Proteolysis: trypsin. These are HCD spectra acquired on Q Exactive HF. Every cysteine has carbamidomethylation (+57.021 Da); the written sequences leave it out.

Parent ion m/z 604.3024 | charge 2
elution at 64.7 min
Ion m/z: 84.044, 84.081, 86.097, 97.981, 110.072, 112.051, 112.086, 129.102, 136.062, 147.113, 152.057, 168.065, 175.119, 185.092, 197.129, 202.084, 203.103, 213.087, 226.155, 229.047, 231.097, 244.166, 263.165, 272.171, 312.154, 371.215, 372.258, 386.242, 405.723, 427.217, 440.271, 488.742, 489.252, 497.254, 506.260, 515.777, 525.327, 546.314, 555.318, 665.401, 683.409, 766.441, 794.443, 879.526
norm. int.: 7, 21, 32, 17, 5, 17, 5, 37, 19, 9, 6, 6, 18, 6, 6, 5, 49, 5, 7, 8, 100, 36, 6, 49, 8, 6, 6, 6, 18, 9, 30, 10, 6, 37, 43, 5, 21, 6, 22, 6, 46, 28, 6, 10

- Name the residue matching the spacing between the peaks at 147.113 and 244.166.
  The interval measures 97.053 and matches proline (P), residue mass 97.053.

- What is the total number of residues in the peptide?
  The peptide is 10 residues long.

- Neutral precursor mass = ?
  A neutral mass of 1206.590 Da follows from (m/z − 1.00728) × 2.

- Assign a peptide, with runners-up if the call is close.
  #1 TEIT(+79.97)PDVKPK, confident, 99%

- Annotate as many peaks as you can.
  y1 = 147.113, y2 = 244.166, y3 = 372.258, y6 = 683.409, y8++ = 489.252, b2 = 231.097, y1-H2O = 129.102, y2-H2O = 226.155, y6-H2O = 665.401, y7-H3PO4 = 766.441, y8-H3PO4 = 879.526, y8-H3PO4++ = 440.271, b2-H2O = 213.087, b4-H3PO4 = 427.217, a2 = 203.103, prec-H3PO4++ = 555.318, internal PDV = 312.154, E-H2O immonium = 84.044, K-NH3 immonium = 84.081, L/I immonium = 86.097

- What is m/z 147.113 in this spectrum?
  m/z: 147.113 | Ion: y1 | Description: the last residue (K), charge 1+

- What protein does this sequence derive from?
  Protein kinase domain-containing protein (CELE_Y105C5A.24, Q9NF64), residues 338 to 347.